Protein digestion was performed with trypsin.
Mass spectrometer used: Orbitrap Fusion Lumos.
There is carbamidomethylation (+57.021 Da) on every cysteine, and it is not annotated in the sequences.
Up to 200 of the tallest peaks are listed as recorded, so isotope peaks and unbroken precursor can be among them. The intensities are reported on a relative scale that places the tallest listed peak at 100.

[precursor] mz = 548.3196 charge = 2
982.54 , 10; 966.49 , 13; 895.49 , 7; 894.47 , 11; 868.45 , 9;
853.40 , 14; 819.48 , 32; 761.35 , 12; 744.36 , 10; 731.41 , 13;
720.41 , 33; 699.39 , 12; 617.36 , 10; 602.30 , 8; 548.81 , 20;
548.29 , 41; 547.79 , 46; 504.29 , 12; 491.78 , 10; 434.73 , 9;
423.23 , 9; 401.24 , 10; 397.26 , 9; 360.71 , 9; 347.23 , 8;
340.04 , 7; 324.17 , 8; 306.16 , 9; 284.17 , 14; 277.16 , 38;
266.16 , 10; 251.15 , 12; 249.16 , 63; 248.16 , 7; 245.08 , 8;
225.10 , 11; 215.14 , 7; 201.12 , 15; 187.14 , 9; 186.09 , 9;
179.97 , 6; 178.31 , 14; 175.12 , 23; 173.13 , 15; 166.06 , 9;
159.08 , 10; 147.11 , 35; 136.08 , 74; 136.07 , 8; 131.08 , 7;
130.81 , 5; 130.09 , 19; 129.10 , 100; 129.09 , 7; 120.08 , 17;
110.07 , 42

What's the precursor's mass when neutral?
By the relation M = (m/z − 1.00728) × 2, M is 1094.625 Da.

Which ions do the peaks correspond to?
- y1 +K, 147.11
- y2 +H, 284.17
- y3 +I, 397.26
- y6 +SHV, 720.41
- y6++, 360.71
- y7 +V, 819.48
- y8 +Y, 982.54
- y8++, 491.78
- b2 +LY, 277.16
- b6, 699.39
- y1-H2O, 129.10
- y1-NH3, 130.09
- y2-H2O, 266.16
- y7-H2O++, 401.24
- a2, 249.16
- int SH, 225.10
- int IH, 251.15
- int VSH, 324.17
- int VSHV, 423.23
- immonium H, 110.07
- immonium Y, 136.08

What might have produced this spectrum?
LYVSHVIHK, probability 98%

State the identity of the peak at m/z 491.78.
Peak m/z 491.78 -> y8++: the last 8 residues (YVSHVIHK), charge 2+.

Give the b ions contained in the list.
b2 and b6.

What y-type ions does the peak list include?
y1, y2, y3, y6, y7 and y8.

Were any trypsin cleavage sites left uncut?
The peptide contains none.